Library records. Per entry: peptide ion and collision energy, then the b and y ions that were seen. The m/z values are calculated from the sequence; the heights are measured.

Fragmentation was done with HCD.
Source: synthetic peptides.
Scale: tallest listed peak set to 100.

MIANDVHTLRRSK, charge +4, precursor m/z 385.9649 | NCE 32
147.113=46 = y1
245.132=8 = b2
332.874=6 = y8^3
380.743=19 = y6^2
449.272=54 = y7^2
498.807=78 = y8^2
556.320=57 = y9^2
576.303=19 = b10^2
613.342=98 = y10^2
648.860=100 = y11^2
654.354=6 = b11^2

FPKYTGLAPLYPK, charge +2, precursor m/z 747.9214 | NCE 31
147.113=12 = y1
244.166=100 = y2
245.128=14 = b2
373.223=17 = b3
407.229=19 = y3
439.742=1 = b8^2
488.269=6 = b9^2
520.313=1 = y4
536.287=18 = b4
544.811=2 = b10^2
617.366=32 = y5
625.861=24 = y11^2
637.334=6 = b5
674.387=29 = y12^2
688.403=13 = y6
694.356=2 = b6
801.487=3 = y7
807.440=7 = b7
858.508=17 = y8
878.477=18 = b8
959.556=30 = y9
975.530=1 = b9
1088.614=11 = b10
1122.619=30 = y10
1250.714=15 = y11
1251.677=29 = b11
1347.767=2 = y12

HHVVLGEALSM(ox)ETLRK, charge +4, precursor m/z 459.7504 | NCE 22
147.113=6 = y1
237.135=14 = b4^2
275.125=7 = b2
293.677=12 = b5^2
322.187=7 = b6^2
355.530=1 = y9^3
374.194=18 = b3
386.709=8 = b7^2
422.227=8 = b8^2
440.731=14 = y7^2
455.247=34 = y12^3
473.262=58 = b4
497.273=17 = y8^2
532.792=43 = y9^2
586.346=12 = b5
597.313=23 = y10^2
625.824=100 = y11^2
643.367=3 = b6
646.388=2 = y5
682.366=47 = y12^2
772.410=5 = b7

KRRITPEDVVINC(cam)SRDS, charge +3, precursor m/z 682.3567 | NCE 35
106.050=4 = y1
221.077=3 = y2
221.156=6 = b3^2
441.269=10 = b7^2
464.210=6 = y4
498.783=100 = b8^2
548.317=16 = b9^2
597.851=21 = b10^2
624.241=7 = y5
654.393=7 = b11^2
711.415=6 = b12^2
738.284=30 = y6
851.368=31 = y7
950.436=14 = y8
1049.504=21 = y9
1164.531=3 = y10

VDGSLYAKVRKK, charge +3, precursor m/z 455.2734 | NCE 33
147.113=4 = y1
215.103=14 = b2
265.692=1 = y4^2
272.124=1 = b3
275.208=4 = y2
329.740=2 = y5^2
359.156=1 = b4
365.258=5 = y6^2
431.309=10 = y3
446.790=23 = y7^2
503.332=16 = y8^2
530.377=23 = y4
546.848=10 = y9^2
575.359=69 = y10^2
609.354=1 = b11^2
632.872=100 = y11^2
658.472=30 = y5
729.509=55 = y6
834.436=1 = b8
892.573=41 = y7
1005.657=4 = y8
1092.689=1 = y9

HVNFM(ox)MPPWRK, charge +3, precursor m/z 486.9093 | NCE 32
147.113=12 = y1
237.135=13 = b2
293.677=7 = y4^2
303.214=3 = y2
323.144=17 = b5^2
342.203=37 = y5^2
351.178=17 = b3
407.723=1 = y6^2
481.241=1 = y7^2
489.293=4 = y3
498.246=85 = b4
586.346=63 = y4
611.797=2 = y9^2
645.281=44 = b5
661.331=1 = y10^2
683.399=100 = y5
776.322=12 = b6
814.439=12 = y6
961.475=1 = y7

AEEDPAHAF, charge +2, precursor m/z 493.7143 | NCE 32
166.086=10 = y1
201.087=90 = b2
237.123=6 = y2
271.640=22 = y5^2
329.153=4 = y6^2
330.130=5 = b3
374.182=51 = y3
445.157=2 = b4
445.219=11 = y4
542.272=100 = y5
657.299=25 = y6
750.305=4 = b7
786.342=36 = y7
915.384=4 = y8